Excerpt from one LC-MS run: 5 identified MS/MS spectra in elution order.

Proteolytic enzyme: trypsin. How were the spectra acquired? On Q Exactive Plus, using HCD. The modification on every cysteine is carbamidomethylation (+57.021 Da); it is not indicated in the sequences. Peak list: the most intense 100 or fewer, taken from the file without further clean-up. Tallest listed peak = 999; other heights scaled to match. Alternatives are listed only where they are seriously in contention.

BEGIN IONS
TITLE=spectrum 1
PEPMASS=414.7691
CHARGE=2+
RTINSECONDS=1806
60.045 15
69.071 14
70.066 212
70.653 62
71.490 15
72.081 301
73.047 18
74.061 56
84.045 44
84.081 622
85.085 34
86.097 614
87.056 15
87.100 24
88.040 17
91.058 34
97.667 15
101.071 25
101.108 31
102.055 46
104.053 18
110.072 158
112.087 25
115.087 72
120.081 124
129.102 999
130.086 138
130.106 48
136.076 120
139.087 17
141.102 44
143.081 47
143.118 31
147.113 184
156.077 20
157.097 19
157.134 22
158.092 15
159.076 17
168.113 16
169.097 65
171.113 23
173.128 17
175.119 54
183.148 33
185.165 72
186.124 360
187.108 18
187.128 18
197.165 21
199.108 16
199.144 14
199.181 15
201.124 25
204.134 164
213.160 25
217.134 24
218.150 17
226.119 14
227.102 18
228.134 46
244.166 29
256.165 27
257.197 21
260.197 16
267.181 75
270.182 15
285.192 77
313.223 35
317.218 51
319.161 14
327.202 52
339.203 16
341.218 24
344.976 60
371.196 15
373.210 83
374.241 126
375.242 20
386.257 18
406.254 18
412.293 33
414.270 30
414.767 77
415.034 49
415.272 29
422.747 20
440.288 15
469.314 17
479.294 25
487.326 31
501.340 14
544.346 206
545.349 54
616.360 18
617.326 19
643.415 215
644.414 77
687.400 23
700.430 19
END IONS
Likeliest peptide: GKVGIGLGK [firm, 99%]
Intensity explained: 69%
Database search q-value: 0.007
Neutral mass: 827.524 Da
Order taken from the database: none
Interpreted peaks:
* 72.081 = imm(V)
* 84.081 = imm(K-NH3)
* 85.085 = imm(K-NH3) isotope
* 86.097 = imm(L/I)
* 87.100 = imm(L/I) isotope
* 101.108 = imm(K)
* 129.102 = y1-H2O
* 130.086 = y1-NH3
* 130.106 = y1-H2O isotope
* 143.118 = int(GI-CO)
* 147.113 = y1
* 157.097 = int(VG)
* 168.113 = b2-H2O
* 169.097 = b2-NH3
* 171.113 = int(GI)
* 186.124 = b2
* 187.108 = y2-NH3
* 187.128 = b2 isotope
* 204.134 = y2
* 228.134 = int(GIG)
* 244.166 = y5++
* 257.197 = a3
* 267.181 = b3-H2O
* 270.182 = int(VGI)
* 285.192 = b3
* 317.218 = y3
* 327.202 = int(VGIG)
* 341.218 = int(GIGL)
* 374.241 = y4
* 375.242 = y4 isotope
* 386.257 = y8++
* 406.254 = precursor-NH3++
* 414.767 = precursor++
* 415.272 = precursor++ isotope
* 487.326 = y5
* 544.346 = y6
* 545.349 = y6 isotope
* 643.415 = y7
* 644.414 = y7 isotope

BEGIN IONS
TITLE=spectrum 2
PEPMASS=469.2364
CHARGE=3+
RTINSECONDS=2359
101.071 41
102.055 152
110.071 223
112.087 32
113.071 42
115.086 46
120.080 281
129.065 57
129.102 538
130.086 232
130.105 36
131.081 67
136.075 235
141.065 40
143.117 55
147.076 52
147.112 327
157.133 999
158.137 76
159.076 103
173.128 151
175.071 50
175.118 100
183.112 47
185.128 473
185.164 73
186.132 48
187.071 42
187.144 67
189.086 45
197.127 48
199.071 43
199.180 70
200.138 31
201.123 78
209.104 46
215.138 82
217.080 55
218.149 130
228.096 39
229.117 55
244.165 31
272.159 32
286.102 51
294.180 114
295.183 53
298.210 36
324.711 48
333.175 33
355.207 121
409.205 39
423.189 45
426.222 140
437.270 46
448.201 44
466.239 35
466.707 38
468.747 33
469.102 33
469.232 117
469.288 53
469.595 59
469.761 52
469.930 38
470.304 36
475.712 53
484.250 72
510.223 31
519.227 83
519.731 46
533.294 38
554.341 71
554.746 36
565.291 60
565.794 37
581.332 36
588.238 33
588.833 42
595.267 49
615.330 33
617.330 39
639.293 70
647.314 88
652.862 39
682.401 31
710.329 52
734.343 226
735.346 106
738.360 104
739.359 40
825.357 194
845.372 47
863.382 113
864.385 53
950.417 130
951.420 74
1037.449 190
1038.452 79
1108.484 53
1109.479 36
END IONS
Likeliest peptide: ALLASSESYEHAK [firm, 99%]
Intensity explained: 65%
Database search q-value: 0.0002
Neutral mass: 1404.687 Da
Order taken from the database: A1-L2
Interpreted peaks:
* 102.055 = imm(E)
* 110.071 = imm(H)
* 129.102 = y1-H2O
* 130.086 = y1-NH3
* 130.105 = y1-H2O isotope
* 131.081 = int(AS-CO)
* 136.075 = imm(Y)
* 141.065 = int(AS-H2O)
* 147.076 = int(SS-CO)
* 147.112 = y1
* 157.133 = a2
* 158.137 = a2 isotope
* 159.076 = int(AS)
* 175.071 = int(SS)
* 185.128 = b2
* 186.132 = b2 isotope
* 189.086 = int(SE-CO)
* 199.071 = int(SE-H2O)
* 200.138 = y2-H2O
* 201.123 = y2-NH3
* 209.104 = int(HA)
* 217.080 = int(SE)
* 218.149 = y2
* 272.159 = int(LAS)
* 298.210 = b3
* 355.207 = y3
* 423.189 = y7-H2O++
* 466.239 = y4-H2O
* 466.707 = y8-H2O++
* 469.232 = precursor+++
* 475.712 = y8++
* 484.250 = y4
* 510.223 = y9-H2O++
* 519.227 = y9++
* 519.731 = y9++ isotope
* 554.746 = y10++
* 647.314 = y5
* 734.343 = y6
* 735.346 = y6 isotope
* 845.372 = y7-H2O
* 863.382 = y7
* 864.385 = y7 isotope
* 950.417 = y8
* 951.420 = y8 isotope
* 1037.449 = y9
* 1038.452 = y9 isotope
* 1108.484 = y10
* 1109.479 = y10 isotope

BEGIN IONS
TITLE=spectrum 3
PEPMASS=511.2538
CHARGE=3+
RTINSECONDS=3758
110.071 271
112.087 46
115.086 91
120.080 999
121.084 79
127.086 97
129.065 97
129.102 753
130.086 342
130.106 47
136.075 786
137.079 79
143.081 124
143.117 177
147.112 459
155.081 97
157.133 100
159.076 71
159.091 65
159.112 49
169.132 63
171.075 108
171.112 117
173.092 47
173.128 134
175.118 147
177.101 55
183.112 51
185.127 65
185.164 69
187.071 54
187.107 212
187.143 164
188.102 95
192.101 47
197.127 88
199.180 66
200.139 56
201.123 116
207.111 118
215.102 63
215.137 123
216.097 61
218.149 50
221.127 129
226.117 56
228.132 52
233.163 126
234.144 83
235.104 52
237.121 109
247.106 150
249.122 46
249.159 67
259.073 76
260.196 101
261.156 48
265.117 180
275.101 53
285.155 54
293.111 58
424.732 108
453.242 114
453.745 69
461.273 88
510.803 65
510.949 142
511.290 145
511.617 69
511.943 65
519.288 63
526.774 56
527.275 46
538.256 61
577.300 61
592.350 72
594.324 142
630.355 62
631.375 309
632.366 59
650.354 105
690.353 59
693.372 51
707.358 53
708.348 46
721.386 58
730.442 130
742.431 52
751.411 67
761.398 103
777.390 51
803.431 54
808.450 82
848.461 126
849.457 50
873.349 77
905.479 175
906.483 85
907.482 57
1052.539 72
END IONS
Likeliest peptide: NTYTFGPTFRAEK [good, 90%]
Intensity explained: 42%
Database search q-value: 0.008
Neutral mass: 1530.740 Da
Order taken from the database: N1-T2, F9-E12
Interpreted peaks:
* 112.087 = imm(R-NH3)
* 120.080 = imm(F)
* 121.084 = imm(F) isotope
* 129.102 = y1-H2O
* 130.086 = y1-NH3
* 130.106 = y1-H2O isotope
* 136.075 = imm(Y)
* 137.079 = imm(Y) isotope
* 147.112 = y1
* 188.102 = a2
* 216.097 = b2
* 424.732 = y7++
* 453.242 = y8++
* 453.745 = y8++ isotope
* 526.774 = y9++
* 527.275 = y9++ isotope
* 577.300 = y10++
* 650.354 = y5
* 751.411 = y6
* 848.461 = y7
* 849.457 = y7 isotope
* 905.479 = y8
* 906.483 = y8 isotope
* 907.482 = y8 2nd isotope
* 1052.539 = y9

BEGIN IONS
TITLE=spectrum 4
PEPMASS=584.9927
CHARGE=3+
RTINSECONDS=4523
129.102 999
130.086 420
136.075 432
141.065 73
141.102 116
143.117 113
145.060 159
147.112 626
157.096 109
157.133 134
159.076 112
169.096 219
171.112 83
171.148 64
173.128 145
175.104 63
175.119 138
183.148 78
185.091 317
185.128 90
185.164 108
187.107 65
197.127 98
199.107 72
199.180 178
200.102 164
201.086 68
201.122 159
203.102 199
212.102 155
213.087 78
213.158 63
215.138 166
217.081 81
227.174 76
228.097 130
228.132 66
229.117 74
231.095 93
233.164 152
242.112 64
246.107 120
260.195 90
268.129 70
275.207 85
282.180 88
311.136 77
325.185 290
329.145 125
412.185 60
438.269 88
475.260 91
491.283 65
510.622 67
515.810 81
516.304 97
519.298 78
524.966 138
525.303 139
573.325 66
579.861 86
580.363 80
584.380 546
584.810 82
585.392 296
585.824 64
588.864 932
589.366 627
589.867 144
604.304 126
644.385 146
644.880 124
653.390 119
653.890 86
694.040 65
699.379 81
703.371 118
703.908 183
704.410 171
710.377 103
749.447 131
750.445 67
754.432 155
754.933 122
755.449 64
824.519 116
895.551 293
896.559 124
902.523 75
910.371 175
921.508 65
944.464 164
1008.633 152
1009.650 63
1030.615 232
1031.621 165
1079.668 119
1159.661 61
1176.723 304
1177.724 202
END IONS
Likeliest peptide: SGTTTEPAIAFRVFKK [firm, 99%]
Intensity explained: 43%
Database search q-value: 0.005
Neutral mass: 1751.956 Da
Order taken from the database: S1-G2, F11-F14
Interpreted peaks:
* 129.102 = y1-H2O
* 130.086 = y1-NH3
* 145.060 = b2
* 147.112 = y1
* 228.097 = b3-H2O
* 246.107 = b3
* 275.207 = y2
* 282.180 = int(PAI)
* 329.145 = b4-H2O
* 588.864 = y10++
* 589.366 = y10++ isotope
* 589.867 = y10++ 2nd isotope
* 644.385 = y11-H2O++
* 653.390 = y11++
* 653.890 = y11++ isotope
* 703.908 = y12++
* 704.410 = y12++ isotope
* 754.432 = y13++
* 754.933 = y13++ isotope
* 824.519 = y6
* 895.551 = y7
* 896.559 = y7 isotope
* 1008.633 = y8
* 1079.668 = y9
* 1176.723 = y10
* 1177.724 = y10 isotope

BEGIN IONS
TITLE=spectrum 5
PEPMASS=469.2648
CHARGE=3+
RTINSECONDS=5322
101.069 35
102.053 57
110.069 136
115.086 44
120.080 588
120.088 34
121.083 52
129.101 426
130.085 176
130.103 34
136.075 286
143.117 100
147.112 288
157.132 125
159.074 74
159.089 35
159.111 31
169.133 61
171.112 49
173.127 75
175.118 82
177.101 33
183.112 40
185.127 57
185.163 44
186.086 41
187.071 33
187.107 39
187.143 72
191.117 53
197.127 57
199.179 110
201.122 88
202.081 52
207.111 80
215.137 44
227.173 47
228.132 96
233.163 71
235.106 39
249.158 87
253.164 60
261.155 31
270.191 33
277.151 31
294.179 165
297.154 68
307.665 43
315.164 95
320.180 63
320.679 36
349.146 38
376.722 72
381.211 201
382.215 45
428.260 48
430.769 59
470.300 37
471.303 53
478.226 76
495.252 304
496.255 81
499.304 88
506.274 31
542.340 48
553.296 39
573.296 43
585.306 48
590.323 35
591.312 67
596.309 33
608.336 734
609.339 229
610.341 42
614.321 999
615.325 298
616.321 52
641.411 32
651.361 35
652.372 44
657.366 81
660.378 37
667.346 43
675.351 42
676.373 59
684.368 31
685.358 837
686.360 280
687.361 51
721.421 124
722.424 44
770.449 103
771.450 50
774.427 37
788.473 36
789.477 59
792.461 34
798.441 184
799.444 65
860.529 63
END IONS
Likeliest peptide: LRASADAILNSFK [firm, 99%]
Intensity explained: 73%
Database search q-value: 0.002
Neutral mass: 1404.773 Da
Order taken from the database: L1-R2, A3-S4, A5-D6
Interpreted peaks:
* 120.080 = imm(F)
* 121.083 = imm(F) isotope
* 129.101 = y1-H2O
* 130.085 = y1-NH3
* 130.103 = y1-H2O isotope
* 147.112 = y1
* 157.132 = int(AI-CO)
* 159.074 = int(AS)
* 185.127 = int(AI)
* 187.071 = int(AD)
* 199.179 = int(IL-CO)
* 202.081 = int(NS)
* 207.111 = int(SF-CO)
* 227.173 = int(IL)
* 228.132 = int(LN)
* 235.106 = int(SF)
* 253.164 = b2-NH3
* 270.191 = b2
* 277.151 = y2-NH3
* 294.179 = y2
* 297.154 = int(LNS-H2O)
* 307.665 = b6++
* 315.164 = int(LNS)
* 349.146 = int(NSF)
* 381.211 = y3
* 382.215 = y3 isotope
* 428.260 = b4
* 478.226 = y4-NH3
* 495.252 = y4
* 496.255 = y4 isotope
* 590.323 = y5-H2O
* 591.312 = y5-NH3
* 596.309 = b6-H2O
* 608.336 = y5
* 609.339 = y5 isotope
* 610.341 = y5 2nd isotope
* 614.321 = b6
* 615.325 = b6 isotope
* 657.366 = a7
* 667.346 = b7-H2O
* 685.358 = b7
* 686.360 = b7 isotope
* 687.361 = b7 2nd isotope
* 721.421 = y6
* 722.424 = y6 isotope
* 770.449 = a8
* 771.450 = a8 isotope
* 792.461 = y7
* 798.441 = b8
* 799.444 = b8 isotope